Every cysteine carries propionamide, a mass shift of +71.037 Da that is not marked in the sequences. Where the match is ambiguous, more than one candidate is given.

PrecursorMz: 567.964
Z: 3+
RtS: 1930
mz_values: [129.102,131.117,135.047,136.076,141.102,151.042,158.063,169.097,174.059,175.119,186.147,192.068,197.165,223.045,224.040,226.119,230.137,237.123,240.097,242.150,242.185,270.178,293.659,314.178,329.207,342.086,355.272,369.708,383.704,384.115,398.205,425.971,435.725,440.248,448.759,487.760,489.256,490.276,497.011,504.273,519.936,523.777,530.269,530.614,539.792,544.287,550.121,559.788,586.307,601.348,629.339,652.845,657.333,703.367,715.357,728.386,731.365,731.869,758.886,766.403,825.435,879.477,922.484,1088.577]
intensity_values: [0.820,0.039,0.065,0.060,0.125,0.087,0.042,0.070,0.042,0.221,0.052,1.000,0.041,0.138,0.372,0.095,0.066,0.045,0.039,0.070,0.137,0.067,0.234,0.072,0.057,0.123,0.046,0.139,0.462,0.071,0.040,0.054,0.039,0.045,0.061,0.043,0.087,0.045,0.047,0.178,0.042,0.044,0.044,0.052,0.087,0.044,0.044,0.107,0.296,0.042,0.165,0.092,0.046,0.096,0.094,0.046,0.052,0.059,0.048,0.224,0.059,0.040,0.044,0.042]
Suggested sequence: APQTPREPPAAPGAWR
Conf.: confident
Modifications: none
Chemical formula: C76H116N24O21
Share of listed intensity explained: 22%
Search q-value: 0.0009
Source protein: Protein-lysine 6-oxidase (Lox, P28301)
Position in protein: 22-37
Organism: Mus musculus
Observed mass: 1700.870 Da
Termini: one end was not made by the enzyme
Stretches of unproven order: P5-E7, G13-W15
Explained peaks: a2+ at 141.102 | b2+ at 169.097 | y1+ at 175.119 | APG internal at 226.119 | y5++ at 293.659 | b4+ at 398.205 | b9++ at 487.760 | y4+ at 489.256 | y15+++ at 544.287 | y5+ at 586.307 | y12++ at 652.845 | y13++ at 703.367 | y7+ at 728.386 | y14-NH3++ at 758.886 | y8+ at 825.435 | y9+ at 922.484

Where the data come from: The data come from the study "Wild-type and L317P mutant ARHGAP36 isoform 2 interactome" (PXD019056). The sample was sourced from Mus musculus. Experimental condition: strain: NIH-3T3; material: fibroblast cells; treatment: retroviral transduction of ARHGAP36-LAP; time: 24 hours after transduction; medium: DMEM with 10% calf serum; extract: LAP tandem affinity purification (anti-GFP and S-protein beads), on-bead digest. Proteolytic enzyme: trypsin.